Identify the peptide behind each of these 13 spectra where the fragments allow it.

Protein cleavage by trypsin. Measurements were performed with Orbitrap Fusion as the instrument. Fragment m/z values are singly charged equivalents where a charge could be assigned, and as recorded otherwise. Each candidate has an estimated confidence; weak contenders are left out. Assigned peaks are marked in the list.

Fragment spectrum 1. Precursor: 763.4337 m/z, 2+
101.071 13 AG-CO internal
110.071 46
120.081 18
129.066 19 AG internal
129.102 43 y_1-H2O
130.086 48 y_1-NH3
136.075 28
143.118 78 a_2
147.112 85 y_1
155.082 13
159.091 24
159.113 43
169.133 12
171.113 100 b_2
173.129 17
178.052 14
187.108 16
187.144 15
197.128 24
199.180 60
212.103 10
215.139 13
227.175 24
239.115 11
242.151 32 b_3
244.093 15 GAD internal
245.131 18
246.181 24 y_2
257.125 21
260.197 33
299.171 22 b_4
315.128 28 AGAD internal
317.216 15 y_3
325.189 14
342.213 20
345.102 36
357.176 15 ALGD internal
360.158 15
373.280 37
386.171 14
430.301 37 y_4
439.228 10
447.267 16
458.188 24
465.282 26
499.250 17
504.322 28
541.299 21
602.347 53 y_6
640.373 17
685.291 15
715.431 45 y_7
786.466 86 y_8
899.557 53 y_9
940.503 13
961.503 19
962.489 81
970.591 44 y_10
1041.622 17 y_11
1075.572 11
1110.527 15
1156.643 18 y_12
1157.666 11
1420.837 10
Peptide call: GLAGADAALALGDLAVK
Confidence in the match: 0.99
Measured neutral mass: 1524.853 Da
Stretches of unproven order: G1-L2, G12-D13

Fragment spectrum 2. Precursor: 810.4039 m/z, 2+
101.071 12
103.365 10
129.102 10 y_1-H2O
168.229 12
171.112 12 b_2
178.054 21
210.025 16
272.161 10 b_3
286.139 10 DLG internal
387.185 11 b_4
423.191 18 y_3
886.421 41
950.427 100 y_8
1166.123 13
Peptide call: VATDLGIPADLMM(ox)EK
Confidence in the match: 0.70
Also possible: VATDLGIPADLM(ox)MEK (confidence 0.20)
Positional isomers that this scan does not fully resolve.
Measured neutral mass: 1618.793 Da

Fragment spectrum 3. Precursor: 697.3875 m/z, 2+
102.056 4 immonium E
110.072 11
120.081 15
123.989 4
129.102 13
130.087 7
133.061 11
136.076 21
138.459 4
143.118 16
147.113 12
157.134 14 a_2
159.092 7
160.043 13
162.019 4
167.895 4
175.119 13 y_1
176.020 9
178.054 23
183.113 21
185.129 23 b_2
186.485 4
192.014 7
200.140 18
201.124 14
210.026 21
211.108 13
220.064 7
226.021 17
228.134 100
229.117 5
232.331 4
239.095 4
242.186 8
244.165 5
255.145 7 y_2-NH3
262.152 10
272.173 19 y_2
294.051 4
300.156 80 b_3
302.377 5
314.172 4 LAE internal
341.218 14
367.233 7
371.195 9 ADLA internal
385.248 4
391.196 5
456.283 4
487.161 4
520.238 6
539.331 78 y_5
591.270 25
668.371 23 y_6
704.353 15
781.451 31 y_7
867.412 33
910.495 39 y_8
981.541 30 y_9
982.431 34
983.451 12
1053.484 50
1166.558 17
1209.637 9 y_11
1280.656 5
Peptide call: LADLAELEPGLPR
Confidence in the match: 0.99
Measured neutral mass: 1392.760 Da
Stretches of unproven order: L1-A2, P9-L11

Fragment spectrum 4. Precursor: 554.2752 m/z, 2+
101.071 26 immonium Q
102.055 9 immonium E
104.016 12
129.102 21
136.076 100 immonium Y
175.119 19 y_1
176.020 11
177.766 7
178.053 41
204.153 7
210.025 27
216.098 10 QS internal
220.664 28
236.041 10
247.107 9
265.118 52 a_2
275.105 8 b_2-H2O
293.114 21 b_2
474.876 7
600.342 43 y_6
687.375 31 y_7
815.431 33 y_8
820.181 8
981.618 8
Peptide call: YEQSPVTGAR
Confidence in the match: 0.90
Measured neutral mass: 1106.536 Da
Stretches of unproven order: Y1-E2, P5-A9

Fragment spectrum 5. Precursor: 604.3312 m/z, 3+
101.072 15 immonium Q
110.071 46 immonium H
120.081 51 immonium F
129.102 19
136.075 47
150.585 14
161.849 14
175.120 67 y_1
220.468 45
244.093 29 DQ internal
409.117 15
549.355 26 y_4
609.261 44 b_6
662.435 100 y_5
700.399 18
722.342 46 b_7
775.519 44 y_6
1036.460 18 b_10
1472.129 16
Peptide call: HGDALDLADQILVFKR
Confidence in the match: 0.90
Measured neutral mass: 1809.972 Da
Stretches of unproven order: H1-D6, A8-Q10, V13-K15

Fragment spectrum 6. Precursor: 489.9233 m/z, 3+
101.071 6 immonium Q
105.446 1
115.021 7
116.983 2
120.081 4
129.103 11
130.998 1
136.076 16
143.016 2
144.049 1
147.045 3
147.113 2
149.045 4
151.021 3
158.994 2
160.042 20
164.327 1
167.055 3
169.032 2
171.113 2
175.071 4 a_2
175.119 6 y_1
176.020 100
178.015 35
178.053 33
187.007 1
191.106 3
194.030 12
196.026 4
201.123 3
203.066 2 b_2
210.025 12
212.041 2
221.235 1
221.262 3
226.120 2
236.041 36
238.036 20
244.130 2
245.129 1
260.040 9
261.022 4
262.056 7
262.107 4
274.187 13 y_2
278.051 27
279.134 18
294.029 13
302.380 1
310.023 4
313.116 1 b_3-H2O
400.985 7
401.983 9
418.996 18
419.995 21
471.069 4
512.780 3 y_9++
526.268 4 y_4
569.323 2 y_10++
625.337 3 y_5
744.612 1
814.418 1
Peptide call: DSQLGVDKVHDVR
Confidence in the match: 0.90
Measured neutral mass: 1466.748 Da
Stretches of unproven order: D1-S2, G5-K8, H10-D11

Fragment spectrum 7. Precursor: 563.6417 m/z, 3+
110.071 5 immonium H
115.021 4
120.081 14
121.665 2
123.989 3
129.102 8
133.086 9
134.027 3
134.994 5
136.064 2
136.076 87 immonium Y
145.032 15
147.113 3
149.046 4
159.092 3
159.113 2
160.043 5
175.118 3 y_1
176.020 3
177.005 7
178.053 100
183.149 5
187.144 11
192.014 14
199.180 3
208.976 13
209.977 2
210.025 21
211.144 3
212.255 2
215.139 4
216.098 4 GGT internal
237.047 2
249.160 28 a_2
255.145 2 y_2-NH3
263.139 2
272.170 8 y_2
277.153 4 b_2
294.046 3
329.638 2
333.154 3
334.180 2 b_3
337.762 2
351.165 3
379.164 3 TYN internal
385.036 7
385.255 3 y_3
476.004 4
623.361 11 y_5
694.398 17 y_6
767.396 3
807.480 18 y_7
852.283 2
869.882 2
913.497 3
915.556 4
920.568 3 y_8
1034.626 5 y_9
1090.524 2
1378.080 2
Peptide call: LYGGTYNLLAHTLPR
Confidence in the match: 0.99
Measured neutral mass: 1687.903 Da
Stretches of unproven order: L1-Y2, G4-Y6, H11-T12

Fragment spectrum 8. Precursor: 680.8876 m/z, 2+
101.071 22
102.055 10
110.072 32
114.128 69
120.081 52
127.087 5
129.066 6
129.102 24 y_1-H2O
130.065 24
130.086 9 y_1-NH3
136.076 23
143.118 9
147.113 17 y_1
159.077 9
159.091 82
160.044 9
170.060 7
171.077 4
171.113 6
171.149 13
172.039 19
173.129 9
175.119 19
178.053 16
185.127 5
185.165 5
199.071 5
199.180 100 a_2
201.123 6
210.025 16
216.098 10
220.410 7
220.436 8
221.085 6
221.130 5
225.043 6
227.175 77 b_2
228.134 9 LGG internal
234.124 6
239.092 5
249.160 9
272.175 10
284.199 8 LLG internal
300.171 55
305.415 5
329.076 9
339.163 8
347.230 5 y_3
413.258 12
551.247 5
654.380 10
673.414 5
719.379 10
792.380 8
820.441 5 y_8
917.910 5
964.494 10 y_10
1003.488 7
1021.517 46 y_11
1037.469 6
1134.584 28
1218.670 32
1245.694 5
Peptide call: ILLGGSTSGLDSLK
Confidence in the match: 0.90
Measured neutral mass: 1359.761 Da
Stretches of unproven order: G5-S6, T7-D11, S12-L13

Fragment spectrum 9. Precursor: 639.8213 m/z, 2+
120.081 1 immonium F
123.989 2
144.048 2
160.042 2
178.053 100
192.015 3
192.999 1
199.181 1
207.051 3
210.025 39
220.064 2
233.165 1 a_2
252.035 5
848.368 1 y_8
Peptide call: FIGIGEVTDDGR
Confidence in the match: 0.60
Measured neutral mass: 1277.628 Da

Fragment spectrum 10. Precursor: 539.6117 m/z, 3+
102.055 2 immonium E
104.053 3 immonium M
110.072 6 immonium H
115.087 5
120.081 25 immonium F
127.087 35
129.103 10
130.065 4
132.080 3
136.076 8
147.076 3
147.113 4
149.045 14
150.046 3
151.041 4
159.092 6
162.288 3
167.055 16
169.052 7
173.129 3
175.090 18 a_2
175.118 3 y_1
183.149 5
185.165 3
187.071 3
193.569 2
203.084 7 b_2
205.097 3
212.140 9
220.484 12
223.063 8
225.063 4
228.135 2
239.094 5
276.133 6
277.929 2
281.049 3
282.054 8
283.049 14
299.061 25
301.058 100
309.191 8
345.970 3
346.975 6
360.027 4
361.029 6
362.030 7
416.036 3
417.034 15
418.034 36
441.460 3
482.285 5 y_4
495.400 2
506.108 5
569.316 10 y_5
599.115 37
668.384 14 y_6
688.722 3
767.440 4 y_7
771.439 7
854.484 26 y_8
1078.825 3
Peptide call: AMGEFGAVSVVSGHIR
Confidence in the match: 0.90
Measured neutral mass: 1615.813 Da
Stretches of unproven order: A1-M2, G3-V8, G13-I15

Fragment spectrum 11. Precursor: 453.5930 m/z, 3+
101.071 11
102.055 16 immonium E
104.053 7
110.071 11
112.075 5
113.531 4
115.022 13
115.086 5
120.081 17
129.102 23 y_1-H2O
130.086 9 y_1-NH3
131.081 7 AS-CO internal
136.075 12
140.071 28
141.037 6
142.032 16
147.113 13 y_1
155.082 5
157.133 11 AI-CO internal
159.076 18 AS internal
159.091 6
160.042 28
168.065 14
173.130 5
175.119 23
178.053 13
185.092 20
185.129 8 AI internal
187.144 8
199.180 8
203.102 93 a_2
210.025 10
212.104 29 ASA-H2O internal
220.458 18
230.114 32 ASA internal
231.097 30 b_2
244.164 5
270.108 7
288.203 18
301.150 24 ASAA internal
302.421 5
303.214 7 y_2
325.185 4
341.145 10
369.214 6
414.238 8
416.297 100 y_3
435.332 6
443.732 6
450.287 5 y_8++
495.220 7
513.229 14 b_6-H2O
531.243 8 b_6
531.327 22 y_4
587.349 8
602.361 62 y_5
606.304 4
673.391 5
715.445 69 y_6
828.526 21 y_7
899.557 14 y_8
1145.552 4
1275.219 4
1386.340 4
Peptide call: TEASAAIIADIRK
Confidence in the match: 0.99
Measured neutral mass: 1357.757 Da
Stretches of unproven order: T1-E2, A3-A5

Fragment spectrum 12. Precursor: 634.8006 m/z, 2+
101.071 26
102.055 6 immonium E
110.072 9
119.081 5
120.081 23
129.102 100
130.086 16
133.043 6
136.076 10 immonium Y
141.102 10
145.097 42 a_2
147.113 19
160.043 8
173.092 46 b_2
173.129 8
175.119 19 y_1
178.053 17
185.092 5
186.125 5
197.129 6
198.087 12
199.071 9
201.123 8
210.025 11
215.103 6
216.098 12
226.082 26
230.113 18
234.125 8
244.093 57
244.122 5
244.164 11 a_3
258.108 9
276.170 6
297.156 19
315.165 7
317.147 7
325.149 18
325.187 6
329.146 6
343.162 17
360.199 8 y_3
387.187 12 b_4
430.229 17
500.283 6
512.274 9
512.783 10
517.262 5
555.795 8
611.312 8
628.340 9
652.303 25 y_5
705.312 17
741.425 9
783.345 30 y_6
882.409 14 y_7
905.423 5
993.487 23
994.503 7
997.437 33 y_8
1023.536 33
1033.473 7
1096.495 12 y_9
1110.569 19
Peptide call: TAVDVMYEANR
Confidence in the match: 0.99
Measured neutral mass: 1267.587 Da
Stretches of unproven order: T1-A2, Y7-E8, A9-N10

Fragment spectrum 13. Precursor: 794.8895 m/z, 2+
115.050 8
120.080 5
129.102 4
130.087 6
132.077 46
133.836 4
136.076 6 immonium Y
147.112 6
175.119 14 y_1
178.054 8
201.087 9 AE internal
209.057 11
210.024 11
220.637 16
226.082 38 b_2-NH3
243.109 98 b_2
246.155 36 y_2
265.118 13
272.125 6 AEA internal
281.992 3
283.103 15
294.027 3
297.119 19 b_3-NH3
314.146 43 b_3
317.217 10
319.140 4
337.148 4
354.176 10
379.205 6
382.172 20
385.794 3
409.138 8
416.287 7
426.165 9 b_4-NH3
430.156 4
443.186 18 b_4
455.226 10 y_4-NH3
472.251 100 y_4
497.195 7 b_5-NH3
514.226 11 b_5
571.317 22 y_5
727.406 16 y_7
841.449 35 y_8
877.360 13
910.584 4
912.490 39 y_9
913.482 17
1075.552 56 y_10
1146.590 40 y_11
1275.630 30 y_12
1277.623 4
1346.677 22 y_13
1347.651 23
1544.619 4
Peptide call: NQAEAYANGVVPEAR
Confidence in the match: 0.99
Measured neutral mass: 1587.764 Da
Stretches of unproven order: N1-Q2, G9-V10, P12-E13